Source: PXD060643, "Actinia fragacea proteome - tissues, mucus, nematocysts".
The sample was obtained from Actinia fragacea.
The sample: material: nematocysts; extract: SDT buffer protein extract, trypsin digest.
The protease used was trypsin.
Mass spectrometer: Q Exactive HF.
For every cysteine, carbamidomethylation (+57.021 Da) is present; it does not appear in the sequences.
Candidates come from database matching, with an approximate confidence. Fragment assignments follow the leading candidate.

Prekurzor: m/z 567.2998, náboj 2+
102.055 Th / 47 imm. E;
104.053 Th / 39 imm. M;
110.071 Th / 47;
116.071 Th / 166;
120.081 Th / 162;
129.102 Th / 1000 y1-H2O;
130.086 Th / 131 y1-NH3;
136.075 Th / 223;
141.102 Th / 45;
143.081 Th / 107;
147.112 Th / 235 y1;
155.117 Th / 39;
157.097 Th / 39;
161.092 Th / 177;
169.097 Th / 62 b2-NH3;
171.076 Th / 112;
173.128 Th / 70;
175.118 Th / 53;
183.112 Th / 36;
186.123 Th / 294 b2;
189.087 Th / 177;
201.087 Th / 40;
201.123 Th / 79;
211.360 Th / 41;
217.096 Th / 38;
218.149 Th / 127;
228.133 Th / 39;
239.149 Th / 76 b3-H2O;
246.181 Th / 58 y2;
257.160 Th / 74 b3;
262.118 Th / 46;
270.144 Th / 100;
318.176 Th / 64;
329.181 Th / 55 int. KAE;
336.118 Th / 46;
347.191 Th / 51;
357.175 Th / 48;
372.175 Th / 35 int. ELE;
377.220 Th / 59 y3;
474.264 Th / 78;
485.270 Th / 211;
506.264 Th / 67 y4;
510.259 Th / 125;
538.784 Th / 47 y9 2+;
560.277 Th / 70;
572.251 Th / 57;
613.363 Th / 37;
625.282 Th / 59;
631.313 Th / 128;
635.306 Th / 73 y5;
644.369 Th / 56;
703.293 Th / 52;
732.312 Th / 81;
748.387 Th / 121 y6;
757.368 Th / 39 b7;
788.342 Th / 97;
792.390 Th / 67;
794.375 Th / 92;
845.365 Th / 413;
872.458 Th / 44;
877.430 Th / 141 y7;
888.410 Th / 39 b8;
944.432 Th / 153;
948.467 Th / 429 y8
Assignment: GKAELEEMVK
Assignment confidence: 0.99
Calculated monoisotopic mass: 1132.5798 Da; Precursor error: +4.6 ppm; Intensity explained: 44%; Cleavages seen: 9 of 9; Precursor neutral mass: 1132.585 Da; Order not shown by the fragments: none
Probably co-isolated: STVGYDYEAK [z=2] - b2 189.087, y2 218.149, y3 347.191, y5 625.282, y6 788.342, y7 845.365, y8 944.432